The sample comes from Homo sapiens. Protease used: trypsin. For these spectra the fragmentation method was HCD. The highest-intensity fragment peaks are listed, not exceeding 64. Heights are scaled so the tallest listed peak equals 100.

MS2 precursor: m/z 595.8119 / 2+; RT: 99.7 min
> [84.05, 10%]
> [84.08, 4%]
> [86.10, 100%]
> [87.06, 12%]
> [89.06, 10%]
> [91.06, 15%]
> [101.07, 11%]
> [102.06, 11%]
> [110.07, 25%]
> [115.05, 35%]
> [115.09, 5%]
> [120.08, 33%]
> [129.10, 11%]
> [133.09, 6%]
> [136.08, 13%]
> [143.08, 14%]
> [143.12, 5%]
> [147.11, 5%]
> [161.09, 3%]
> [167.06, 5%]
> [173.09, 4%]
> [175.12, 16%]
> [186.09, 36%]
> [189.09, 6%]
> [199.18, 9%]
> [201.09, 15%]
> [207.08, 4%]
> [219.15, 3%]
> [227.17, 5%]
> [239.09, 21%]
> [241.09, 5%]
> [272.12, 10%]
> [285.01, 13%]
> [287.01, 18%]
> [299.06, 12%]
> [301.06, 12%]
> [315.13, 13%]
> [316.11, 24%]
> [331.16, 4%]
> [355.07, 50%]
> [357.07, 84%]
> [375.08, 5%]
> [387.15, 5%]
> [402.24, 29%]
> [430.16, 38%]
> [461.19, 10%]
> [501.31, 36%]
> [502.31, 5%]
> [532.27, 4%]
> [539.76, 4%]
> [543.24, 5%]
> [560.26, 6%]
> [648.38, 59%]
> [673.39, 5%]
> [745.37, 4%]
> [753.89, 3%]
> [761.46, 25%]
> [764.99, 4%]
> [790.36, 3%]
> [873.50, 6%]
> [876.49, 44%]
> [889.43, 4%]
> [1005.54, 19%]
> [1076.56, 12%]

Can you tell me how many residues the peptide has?
10 amino acid residues.

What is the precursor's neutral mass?
1189.609 Da, the result of (m/z minus 1.00728) times 2.

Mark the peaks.
175.12: y1; 402.24: y3; 501.31: y4; 648.38: y5; 761.46: y6; 876.49: y7; 1005.54: y8; 115.05: b1; 186.09: b2; 315.13: b3; 430.16: b4; 543.24: b5; 87.06: a1; 173.09: internal-AE-CO; 201.09: internal-AE; 316.11: internal-AED; 84.05: imm(E-H2O); 86.10: imm(L/I); 102.06: imm(E); 120.08: imm(F)

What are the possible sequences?
(+43.01)-AAEDLFVNIR - 99%

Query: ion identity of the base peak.
The ion imm(L/I) gives the peak at m/z 86.10; it corresponds to the immonium ion of leucine or isoleucine.

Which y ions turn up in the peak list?
y1, y3, y4, y5, y6, y7 and y8.

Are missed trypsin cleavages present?
Zero.